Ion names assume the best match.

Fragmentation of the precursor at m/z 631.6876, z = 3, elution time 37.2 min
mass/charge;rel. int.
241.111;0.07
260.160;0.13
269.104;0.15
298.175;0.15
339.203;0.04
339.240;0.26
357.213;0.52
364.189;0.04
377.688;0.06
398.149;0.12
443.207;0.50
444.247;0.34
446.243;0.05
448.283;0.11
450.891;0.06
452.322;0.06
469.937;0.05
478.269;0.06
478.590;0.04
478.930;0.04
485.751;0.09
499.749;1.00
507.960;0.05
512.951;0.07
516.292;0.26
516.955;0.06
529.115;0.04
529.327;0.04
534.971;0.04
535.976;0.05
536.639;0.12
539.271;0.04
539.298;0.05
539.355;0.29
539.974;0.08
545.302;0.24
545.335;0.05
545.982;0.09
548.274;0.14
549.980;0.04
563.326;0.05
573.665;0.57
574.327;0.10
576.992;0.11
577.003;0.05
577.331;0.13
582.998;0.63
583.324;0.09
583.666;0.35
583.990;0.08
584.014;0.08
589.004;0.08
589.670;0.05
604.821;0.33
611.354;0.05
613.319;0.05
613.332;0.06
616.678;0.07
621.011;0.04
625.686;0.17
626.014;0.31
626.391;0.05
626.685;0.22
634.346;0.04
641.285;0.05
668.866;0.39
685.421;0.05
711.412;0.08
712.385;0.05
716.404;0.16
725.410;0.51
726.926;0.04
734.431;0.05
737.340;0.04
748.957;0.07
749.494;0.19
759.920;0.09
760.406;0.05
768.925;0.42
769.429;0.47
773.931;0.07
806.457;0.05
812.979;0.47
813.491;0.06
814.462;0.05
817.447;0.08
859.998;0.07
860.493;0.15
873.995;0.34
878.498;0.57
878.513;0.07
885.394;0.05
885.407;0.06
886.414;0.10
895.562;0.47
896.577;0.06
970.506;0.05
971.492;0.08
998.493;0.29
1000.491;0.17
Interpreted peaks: 260.160 is y2 | 357.213 is y3 | 444.247 is y4 | 685.421 is y6 | 895.562 is y8 | 448.283 is y8(2+) | 812.979 is y14(2+) | 878.498 is y15(2+) | 269.104 is b2 | 398.149 is b3 | 641.285 is b5 | 377.688 is b6(2+) | 885.407 is b7 | 443.207 is b7(2+) | 998.493 is b8 | 499.749 is b8(2+) | 548.274 is b9(2+) | 604.821 is b10(2+) | 668.866 is b11(2+) | 725.410 is b12(2+) | 768.925 is b13(2+) | 817.447 is b14(2+) | 873.995 is b15(2+) | 339.203 is y3-H2O | 737.340 is b6-NH3 | 539.271 is b9-H2O(2+) | 716.404 is b12-H2O(2+) | 759.920 is b13-H2O(2+) | 760.406 is b13-NH3(2+) | 241.111 is a2 | 625.686 is precursor-H2O(3+) | 626.014 is precursor-NH3(3+) | 298.175 is internal ISP | 339.240 is internal PLK | 452.322 is internal IPLK | 539.355 is internal PLKIS | 769.429 is b13(2+) iso1
First choice: HMESRIMIPLKISPLQ
Conf.: secure, 99%
Chemical formula: C84H145N23O22S2
Error: +1.8 ppm
Intensity explained: 60%
Bonds covered: 14 of 15
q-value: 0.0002
From protein: Protein NipSnap homolog 1 (Nipsnap1, O55125)
Precursor neutral mass: 1892.041 Da

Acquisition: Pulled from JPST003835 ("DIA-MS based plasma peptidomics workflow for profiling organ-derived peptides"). The origin of the sample is Mus musculus. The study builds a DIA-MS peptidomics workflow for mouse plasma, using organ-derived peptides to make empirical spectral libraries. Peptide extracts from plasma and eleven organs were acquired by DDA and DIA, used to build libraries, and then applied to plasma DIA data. Recorded for this sample: material: kidney; extract: endogenous peptide extract. The experiment did not involve protease digestion of the sample. The spectra were recorded on timsTOF HT.